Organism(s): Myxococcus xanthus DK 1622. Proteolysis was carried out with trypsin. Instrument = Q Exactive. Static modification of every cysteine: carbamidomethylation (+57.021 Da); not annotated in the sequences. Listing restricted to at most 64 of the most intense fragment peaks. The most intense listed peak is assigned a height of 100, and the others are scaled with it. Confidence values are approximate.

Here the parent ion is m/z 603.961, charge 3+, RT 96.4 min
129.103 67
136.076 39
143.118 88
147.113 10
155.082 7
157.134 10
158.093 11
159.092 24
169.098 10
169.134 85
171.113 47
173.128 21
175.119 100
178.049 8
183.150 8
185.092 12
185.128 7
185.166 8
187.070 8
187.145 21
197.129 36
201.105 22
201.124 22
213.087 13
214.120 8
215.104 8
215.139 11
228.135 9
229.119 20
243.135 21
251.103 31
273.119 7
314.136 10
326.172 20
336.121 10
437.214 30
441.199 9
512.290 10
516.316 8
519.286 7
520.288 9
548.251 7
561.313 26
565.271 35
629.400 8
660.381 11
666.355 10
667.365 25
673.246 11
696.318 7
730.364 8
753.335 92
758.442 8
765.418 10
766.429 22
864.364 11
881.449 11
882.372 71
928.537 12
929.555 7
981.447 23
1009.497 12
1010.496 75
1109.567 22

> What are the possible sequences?
  GLETTLDVVEGMQFDR: 0.99

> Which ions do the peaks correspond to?
175.119 -> y1, 437.214 -> y3, 565.271 -> y4, 696.318 -> y5, 753.335 -> y6, 882.372 -> y7, 981.447 -> y8, 171.113 -> b2, 730.364 -> b7, 158.093 -> y1-NH3, 273.119 -> y2-NH3, 548.251 -> y4-NH3, 864.364 -> y7-H2O, 143.118 -> a2

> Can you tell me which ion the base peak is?
That peak, m/z 175.119, is y1: the last residue (R), charge 1+.

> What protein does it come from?
Chaperonin GroEL 2 (groEL2, Q1D2S1), residues 181 to 196; it is shared, with other genes numbering 1.